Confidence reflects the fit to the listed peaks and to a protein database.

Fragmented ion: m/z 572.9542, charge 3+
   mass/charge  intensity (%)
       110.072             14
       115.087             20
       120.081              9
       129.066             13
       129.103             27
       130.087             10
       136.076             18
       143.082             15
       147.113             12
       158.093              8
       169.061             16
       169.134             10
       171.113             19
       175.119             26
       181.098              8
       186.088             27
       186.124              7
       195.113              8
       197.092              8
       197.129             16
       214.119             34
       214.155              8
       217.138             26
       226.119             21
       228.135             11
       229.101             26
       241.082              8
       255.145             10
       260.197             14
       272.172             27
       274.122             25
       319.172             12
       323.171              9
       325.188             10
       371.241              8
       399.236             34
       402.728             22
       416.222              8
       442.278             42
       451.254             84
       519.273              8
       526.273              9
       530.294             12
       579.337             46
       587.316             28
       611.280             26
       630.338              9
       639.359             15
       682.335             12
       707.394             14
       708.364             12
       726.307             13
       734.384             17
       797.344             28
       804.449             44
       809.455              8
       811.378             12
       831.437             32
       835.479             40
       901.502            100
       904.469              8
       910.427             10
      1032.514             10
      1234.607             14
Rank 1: AAMLGQEDPPQHGLPR [99%]
Chemical formula: C73H117N23O23S; Precursor error: -0.3 ppm; Intensity explained: 41%; Bond coverage: 9 of 15; Species: Mus musculus; Order taken from the database: L4-D8, G13-L14
Peak labels:
mz,ion
110.072,imm H
115.087,a2
143.082,b2
158.093,y1-NH3
175.119,y1
255.145,y2-NH3
272.172,y2
274.122,b3
323.171,int PPQ
402.728,y7 2+
442.278,y4
451.254,y8 2+
579.337,y5
630.338,int PPQHGL
707.394,y6
804.449,y7
901.502,y8

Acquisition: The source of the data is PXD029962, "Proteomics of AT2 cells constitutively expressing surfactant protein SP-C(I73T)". The sample comes from Mus musculus. Experimental condition: strain: C57BL/6J; material: isolated lung alveolar type 2 cells; genotype: wild type (WT/CreERT). Proteolytic enzyme: trypsin. Instrument: Q Exactive HF, HCD.